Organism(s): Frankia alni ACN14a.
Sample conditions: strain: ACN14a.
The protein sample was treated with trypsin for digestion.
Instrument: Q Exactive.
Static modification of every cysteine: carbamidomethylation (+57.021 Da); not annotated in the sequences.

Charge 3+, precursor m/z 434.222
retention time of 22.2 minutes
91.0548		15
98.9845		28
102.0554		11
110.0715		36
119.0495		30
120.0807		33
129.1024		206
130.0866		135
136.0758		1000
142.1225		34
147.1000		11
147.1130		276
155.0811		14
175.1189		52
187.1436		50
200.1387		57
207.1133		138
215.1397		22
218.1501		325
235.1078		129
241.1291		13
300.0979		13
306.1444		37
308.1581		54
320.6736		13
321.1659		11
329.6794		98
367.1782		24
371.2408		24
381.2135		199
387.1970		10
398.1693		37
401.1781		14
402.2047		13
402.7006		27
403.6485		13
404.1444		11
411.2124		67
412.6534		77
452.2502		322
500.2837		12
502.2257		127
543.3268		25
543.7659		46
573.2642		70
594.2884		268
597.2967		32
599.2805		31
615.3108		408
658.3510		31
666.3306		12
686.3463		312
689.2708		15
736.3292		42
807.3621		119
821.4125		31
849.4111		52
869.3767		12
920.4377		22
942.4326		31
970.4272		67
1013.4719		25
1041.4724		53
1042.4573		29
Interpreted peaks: [(102.0554, "imm E"), (129.1024, "y1-H2O"), (130.0866, "y1-NH3"), (136.0758, "imm Y"), (147.1130, "y1"), (187.1436, "a2"), (200.1387, "y2-H2O"), (207.1133, "internal AY-CO"), (215.1397, "b2"), (218.1501, "y2"), (235.1078, "internal AY"), (306.1444, "internal AYA"), (308.1581, "b5²⁺"), (371.2408, "b3"), (381.2135, "y3"), (387.1970, "internal TRE"), (398.1693, "internal YAY"), (401.1781, "internal RED"), (452.2502, "y4"), (500.2837, "b4"), (502.2257, "internal TRED"), (543.7659, "y9²⁺"), (594.2884, "y10²⁺"), (597.2967, "b5-H2O"), (615.3108, "b5"), (658.3510, "a6"), (686.3463, "b6"), (821.4125, "a7"), (849.4111, "b7")]
Peptide call: LTREDAYAYAK
Probability correct: 0.99
PTMs: none
Formula: C58H89N15O19
Calculated mass: 1299.6459 Da
Share of listed intensity explained: 79%
Backbone bonds with an ion: 10 of 10
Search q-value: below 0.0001